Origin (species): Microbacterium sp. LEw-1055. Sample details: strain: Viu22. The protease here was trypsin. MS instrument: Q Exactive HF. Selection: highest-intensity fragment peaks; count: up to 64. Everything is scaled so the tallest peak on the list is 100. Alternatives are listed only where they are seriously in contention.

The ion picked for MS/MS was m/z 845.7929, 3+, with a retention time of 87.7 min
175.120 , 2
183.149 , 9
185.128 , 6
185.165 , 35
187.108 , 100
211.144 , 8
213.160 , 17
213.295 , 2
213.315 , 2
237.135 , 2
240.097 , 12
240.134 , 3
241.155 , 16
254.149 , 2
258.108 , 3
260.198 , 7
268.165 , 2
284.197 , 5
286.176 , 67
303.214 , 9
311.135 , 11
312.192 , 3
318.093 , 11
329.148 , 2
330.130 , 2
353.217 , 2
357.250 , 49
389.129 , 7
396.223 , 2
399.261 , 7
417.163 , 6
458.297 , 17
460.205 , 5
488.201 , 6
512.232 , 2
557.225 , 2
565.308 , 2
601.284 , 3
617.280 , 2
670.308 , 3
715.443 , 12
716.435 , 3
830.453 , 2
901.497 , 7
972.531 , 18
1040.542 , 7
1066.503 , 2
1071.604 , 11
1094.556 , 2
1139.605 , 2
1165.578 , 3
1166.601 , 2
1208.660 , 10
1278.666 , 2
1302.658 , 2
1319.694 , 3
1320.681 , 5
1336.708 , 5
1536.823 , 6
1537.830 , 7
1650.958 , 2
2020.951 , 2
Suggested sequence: SVVIASDDVLSIQHVAADGTVTPLK
Certainty: 0.99
Competing matches: none
PTMs: none
Chemical formula: C111H187N29O38
Calculated mass: 2534.3592 Da
Error: -0.9 ppm
Explained intensity: 79%
Residues the ladder does not order: S1-V2, A5-L10, S11-I12, G19-V21, L24-K25
Identified fragments:
internal-PL-CO: 183.149
internal-IA: 185.128
internal-VI-CO: 185.165
b2: 187.108
internal-PL: 211.144
internal-VI: 213.160
internal-HV: 237.135
internal-AAD: 258.108
y2: 260.198
b3-H2O: 268.165
internal-VIA: 284.197
b3: 286.176
internal-TPL: 312.192
internal-SDD: 318.093
internal-DDV: 330.130
y3: 357.250
internal-ASDD: 389.129
b4: 399.261
internal-SDDV: 417.163
y4: 458.297
y7: 715.443
y8: 830.453
y9: 901.497
y10: 972.531
y11: 1071.604
y23-NH3++: 1166.601
y12: 1208.660
y13-NH3: 1319.694
y13: 1336.708
y15: 1536.823
y15 iso1: 1537.830